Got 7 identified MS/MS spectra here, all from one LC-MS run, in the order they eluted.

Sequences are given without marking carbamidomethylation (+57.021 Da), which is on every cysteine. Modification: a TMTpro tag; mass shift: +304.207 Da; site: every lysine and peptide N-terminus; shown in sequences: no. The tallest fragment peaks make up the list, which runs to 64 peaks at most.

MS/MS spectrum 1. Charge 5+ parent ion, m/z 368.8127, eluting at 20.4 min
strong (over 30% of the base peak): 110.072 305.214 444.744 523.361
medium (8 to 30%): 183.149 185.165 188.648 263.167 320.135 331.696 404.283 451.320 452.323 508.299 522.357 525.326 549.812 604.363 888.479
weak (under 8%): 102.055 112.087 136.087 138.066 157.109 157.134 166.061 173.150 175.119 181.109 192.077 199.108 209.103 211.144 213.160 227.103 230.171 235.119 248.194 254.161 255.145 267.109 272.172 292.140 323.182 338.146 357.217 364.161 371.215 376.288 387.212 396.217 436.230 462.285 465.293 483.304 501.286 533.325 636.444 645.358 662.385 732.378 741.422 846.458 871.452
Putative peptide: VEAHPIPEHPRPR picked at isotope +1, secure, 99%
Peak labels:
Imm-H 110.072
y7(2+) 444.744
tag ion 305.214
PI-CO internal 183.149
y5(2+) 331.696
y9(2+) 549.812
y4-NH3 508.299
y4 525.326
y7 888.479
y4(2+) 263.167
b1 404.283
b3 604.363
EAH-H2O internal 320.135
AH internal 209.103
y2 272.172
b2 533.325
a1 376.288
Imm-E 102.055
y1 175.119
y7-NH3(2+) 436.230
EAH internal 338.146
y7-NH3 871.452
y8(2+) 501.286
AH-CO internal 181.109
PI internal 211.144
y5-NH3(2+) 323.182
b4(2+) 371.215
y5 662.385
PEH internal 364.161
y6(2+) 396.217
y2-H2O 254.161
y5-NH3 645.358
HP internal 235.119
PE-CO internal 199.108
PE internal 227.103
Imm-R-NH3 112.087
y1-H2O 157.109
b4 741.422
EH internal 267.109
y6-H2O(2+) 387.212
y2-NH3 255.145

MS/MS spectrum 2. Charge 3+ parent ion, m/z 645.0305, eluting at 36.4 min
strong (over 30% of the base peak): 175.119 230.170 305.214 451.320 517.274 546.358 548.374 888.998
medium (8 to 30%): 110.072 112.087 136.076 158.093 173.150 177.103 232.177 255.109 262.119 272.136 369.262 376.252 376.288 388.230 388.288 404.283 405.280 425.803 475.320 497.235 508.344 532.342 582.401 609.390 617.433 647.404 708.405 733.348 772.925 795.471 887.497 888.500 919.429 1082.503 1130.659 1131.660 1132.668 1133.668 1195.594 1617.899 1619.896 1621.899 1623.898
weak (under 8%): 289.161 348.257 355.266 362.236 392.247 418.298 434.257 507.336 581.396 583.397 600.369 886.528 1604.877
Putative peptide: KIYGETDEVNR picked at isotope +1, secure, 99%
Peak labels:
y4 517.274
tag ion 305.214
y1 175.119
y3 388.230
b7(2+) 708.405
y6 733.348
Imm-Y 136.076
b1(2+) 369.262
y2-NH3 272.136
b2(2+) 425.803
b8(2+) 772.925
Imm-R-NH3 112.087
y1-NH3 158.093
y2 289.161
b5(2+) 600.369
b3(2+) 507.336

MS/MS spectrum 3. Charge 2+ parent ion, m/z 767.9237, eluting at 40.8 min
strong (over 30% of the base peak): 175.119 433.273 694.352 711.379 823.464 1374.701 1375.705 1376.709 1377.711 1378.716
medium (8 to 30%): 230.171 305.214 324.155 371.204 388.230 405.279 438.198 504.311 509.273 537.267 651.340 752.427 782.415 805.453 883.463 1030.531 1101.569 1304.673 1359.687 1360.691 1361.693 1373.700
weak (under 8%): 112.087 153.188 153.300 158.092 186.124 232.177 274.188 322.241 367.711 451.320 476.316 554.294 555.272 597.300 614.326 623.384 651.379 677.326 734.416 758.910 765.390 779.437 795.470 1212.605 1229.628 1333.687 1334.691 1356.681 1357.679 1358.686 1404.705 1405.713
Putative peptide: QAFTAPPENVR picked at isotope +1, secure, 99%
Peak labels:
y6-NH3 694.352
y6 711.379
b1 433.273
y1 175.119
b5 823.464
y3 388.230
b2 504.311
y10 1101.569
b4 752.427
y7 782.415
y9 1030.531
y8 883.463
tag ion 305.214
a1 405.279
PPENV internal 537.267
PPEN internal 438.198
b5-H2O 805.453
PPE internal 324.155
y3-NH3 371.204
a3 623.384
b4-H2O 734.416
y2 274.188
y5 614.326
b3 651.379
y5-NH3 597.300
y7-NH3 765.390
a2 476.316
precursor-NH3(2+) 758.910
a5 795.470
Imm-R-NH3 112.087
y1-NH3 158.092

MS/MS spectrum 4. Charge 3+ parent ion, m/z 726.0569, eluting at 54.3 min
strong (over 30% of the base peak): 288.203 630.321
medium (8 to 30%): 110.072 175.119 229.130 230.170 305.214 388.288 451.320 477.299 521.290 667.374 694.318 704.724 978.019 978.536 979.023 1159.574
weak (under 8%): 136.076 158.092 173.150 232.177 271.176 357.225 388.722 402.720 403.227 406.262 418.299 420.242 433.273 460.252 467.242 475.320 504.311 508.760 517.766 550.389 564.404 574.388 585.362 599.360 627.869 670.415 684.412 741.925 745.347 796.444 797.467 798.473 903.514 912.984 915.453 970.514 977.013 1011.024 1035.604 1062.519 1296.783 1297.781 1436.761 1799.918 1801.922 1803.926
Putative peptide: TDKPFGIN[Deamidated]GSM[Oxidation]DLR, secure, 98%
Peak labels:
y2 288.203
y6-CH4SO 630.321
b2 521.290
y1 175.119
tag ion 305.214
y11-CH4SO 1159.574
precursor-CH4SO(3+) 704.724
b3(2+) 477.299
y6 694.318
b8(2+) 741.925
y2-NH3 271.176
b6(2+) 627.869
y9-CH4SO 915.453
b1 406.262
y1-NH3 158.092
y7-CH4SO 745.347
b5(2+) 599.360
y3 403.227
b7(2+) 684.412
y10-CH4SO 1062.519

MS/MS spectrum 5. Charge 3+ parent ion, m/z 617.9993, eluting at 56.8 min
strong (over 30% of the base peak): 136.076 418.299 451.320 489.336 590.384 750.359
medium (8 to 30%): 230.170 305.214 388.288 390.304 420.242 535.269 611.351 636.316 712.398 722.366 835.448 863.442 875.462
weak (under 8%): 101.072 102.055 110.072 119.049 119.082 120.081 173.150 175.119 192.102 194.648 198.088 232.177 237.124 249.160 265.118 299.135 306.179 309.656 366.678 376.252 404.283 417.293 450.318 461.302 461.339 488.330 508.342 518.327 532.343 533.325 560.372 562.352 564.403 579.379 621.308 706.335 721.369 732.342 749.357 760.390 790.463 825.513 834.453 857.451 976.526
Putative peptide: DDTNILYTCK picked at isotope +1, secure, 99%
Peak labels:
b4 750.359
y1 451.320
Imm-Y 136.076
tag ion 305.214
b5 863.442
y2 611.351
y3 712.398
b2 535.269
b3 636.316
a5 835.448
a4 722.366
y4 875.462
b1 420.242
y2(2+) 306.179
b6 976.526
YT-CO internal 237.124
b4-H2O 732.342
YT internal 265.118
y4-H2O 857.451

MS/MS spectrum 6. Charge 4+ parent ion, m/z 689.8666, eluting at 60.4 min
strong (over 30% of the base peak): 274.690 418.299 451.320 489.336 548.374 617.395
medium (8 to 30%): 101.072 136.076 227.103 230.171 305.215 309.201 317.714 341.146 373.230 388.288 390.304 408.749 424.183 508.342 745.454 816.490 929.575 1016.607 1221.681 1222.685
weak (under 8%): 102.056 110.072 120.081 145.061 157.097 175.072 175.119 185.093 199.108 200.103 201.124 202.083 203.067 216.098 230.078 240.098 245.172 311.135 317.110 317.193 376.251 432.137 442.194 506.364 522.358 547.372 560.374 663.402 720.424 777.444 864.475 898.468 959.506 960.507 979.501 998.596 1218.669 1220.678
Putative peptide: IAQQALSPENTYGVDSGGDPK picked at isotope +1, probable, 95%
Peak labels:
y2 548.374
y1 451.320
b1 418.299
y2(2+) 274.690
b2 489.336
b3 617.395
b5 816.490
Imm-Q 101.072
b4 745.454
tag ion 305.215
Imm-Y 136.076
PEN internal 341.146
b6 929.575
b7 1016.607
PE internal 227.103
a1 390.304
AQ internal 200.103
PENT internal 442.194
DSGG internal 317.110
Imm-E 102.056
PE-CO internal 199.108
y5 777.444
GV internal 157.097
SP internal 185.093
DS internal 203.067
y6 864.475
LS internal 201.124
NT internal 216.098
y7 979.501
GGD internal 230.078
y4 720.424
SG internal 145.061
DS-CO internal 175.072
y3 663.402
b7-H2O 998.596
SGG internal 202.083

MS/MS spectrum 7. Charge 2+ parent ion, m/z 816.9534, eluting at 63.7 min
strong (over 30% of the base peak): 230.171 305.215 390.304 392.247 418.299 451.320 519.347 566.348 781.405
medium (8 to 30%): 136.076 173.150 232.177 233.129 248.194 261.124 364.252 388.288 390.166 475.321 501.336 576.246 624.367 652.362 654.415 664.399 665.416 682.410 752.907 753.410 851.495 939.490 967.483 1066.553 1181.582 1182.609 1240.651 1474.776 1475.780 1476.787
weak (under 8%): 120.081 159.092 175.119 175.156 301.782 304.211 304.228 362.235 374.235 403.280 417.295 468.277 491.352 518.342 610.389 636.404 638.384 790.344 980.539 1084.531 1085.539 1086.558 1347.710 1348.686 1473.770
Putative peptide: SPYEWVDK picked at isotope +1, secure, 99%
Peak labels:
b1 392.247
y1 451.320
tag ion 305.215
b4 781.405
y2 566.348
y3 665.416
PYE internal 390.166
a1 364.252
y4 851.495
y7 1240.651
a4 753.410
b5 967.483
b3 652.362
Imm-Y 136.076
PYEW internal 576.246
b7 1181.582
a5 939.490
b6 1066.553
a3 624.367
y5 980.539
Imm-W 159.092
PYEWVD internal 790.344

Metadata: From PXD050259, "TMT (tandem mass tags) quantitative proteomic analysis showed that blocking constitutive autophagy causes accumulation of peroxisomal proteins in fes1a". Organism(s): Arabidopsis thaliana. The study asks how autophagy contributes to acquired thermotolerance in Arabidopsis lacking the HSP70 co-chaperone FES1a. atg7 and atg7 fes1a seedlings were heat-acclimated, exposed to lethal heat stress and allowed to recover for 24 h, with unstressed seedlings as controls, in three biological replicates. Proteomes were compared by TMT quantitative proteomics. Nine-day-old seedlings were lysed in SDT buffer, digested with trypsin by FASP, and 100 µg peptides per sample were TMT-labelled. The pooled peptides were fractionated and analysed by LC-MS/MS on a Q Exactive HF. Digested with trypsin. Precursors were fragmented using HCD; instrument: Q Exactive HF.